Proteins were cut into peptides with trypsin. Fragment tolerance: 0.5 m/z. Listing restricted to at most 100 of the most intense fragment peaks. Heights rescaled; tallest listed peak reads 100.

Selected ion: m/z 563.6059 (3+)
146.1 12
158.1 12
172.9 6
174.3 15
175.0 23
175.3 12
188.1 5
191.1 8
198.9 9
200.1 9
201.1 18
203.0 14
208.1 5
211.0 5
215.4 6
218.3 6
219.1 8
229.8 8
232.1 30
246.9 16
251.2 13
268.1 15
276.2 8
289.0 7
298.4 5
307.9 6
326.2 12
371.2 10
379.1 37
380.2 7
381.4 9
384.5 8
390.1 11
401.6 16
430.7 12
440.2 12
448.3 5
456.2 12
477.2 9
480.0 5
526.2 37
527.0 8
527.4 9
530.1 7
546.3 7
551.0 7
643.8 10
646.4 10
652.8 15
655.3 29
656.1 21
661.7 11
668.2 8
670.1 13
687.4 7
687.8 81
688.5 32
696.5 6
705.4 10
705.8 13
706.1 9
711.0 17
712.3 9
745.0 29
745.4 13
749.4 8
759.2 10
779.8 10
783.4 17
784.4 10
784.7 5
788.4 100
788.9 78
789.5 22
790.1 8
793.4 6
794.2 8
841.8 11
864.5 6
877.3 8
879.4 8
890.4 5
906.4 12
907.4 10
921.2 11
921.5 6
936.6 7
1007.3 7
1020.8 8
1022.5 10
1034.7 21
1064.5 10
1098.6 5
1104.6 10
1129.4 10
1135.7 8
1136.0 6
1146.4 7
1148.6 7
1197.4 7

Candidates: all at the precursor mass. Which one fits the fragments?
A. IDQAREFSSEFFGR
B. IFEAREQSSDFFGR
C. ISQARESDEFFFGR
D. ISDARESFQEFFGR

The peptide is ISDARESFQEFFGR (D).

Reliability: very strong
Matched peaks: {"158.1": "y(1)-NH3", "175.0": "y(1)", "201.1": "b(2)", "232.1": "y(2)", "371.2": "b(7)-H2O++", "379.1": "y(3)", "526.2": "y(4)", "655.3": "y(5)", "687.8": "y(11)++", "745.0": "y(12)++", "783.4": "y(6)", "784.4": "y(6) M+1", "788.4": "y(13)++", "906.4": "b(8)"}